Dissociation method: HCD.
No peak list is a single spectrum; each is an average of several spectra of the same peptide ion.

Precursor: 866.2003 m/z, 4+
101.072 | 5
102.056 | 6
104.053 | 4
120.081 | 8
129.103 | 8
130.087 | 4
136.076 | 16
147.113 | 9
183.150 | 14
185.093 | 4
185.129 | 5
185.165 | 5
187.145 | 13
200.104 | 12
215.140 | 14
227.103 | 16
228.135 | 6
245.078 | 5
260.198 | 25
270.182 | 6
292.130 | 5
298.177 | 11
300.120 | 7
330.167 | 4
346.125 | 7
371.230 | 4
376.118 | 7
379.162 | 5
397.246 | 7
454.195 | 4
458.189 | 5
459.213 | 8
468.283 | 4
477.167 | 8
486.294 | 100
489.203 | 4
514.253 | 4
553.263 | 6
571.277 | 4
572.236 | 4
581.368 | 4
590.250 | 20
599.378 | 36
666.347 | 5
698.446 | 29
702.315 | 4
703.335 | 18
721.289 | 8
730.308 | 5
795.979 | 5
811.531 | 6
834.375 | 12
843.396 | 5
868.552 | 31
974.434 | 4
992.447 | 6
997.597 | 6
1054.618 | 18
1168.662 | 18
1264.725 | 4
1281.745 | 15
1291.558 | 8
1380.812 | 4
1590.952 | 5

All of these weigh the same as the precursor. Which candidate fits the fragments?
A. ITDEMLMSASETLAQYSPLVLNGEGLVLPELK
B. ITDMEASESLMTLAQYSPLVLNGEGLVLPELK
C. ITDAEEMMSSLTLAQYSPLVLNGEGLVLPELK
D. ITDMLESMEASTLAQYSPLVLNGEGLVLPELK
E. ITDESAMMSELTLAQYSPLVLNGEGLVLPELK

(A)
The matched b and y ions number 21 for A, 17 for B, 16 for C, 17 for D and 17 for E.

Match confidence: 99%
Ions assigned: 101.07 -> imm. Q, 102.06 -> imm. E, 104.05 -> imm. M, 129.10 -> y1-H2O, 130.09 -> y1-NH3, 136.08 -> imm. Y, 147.11 -> y1, 185.09 -> internal SP, 185.13 -> internal LA, 187.15 -> a2, 200.10 -> internal AQ, 215.14 -> b2, 227.10 -> internal PE, 228.14 -> internal LN, 245.08 -> internal DE, 260.20 -> y2, 270.18 -> internal GLV, 292.13 -> internal QY, 298.18 -> internal SPL, 330.17 -> b3, 346.13 -> internal TDE, 371.23 -> y3-H2O, 376.12 -> internal DEM, 379.16 -> internal QYS, 397.25 -> internal SPLV, 459.21 -> b4, 468.28 -> y4-H2O, 477.17 -> internal TDEM, 486.29 -> y4, 489.20 -> internal DEML, 572.24 -> b5-H2O, 581.37 -> y5-H2O, 590.25 -> b5, 599.38 -> y5, 698.45 -> y6, 703.34 -> b6, 795.98 -> y15^2+, 811.53 -> y7, 834.38 -> b7, 868.55 -> y8, 974.43 -> b9-H2O, 992.45 -> b9, 997.60 -> y9, 1054.62 -> y10, 1168.66 -> y11, 1264.73 -> y12-NH3, 1281.75 -> y12, 1291.56 -> b12-H2O, 1380.81 -> y13, 1590.95 -> y15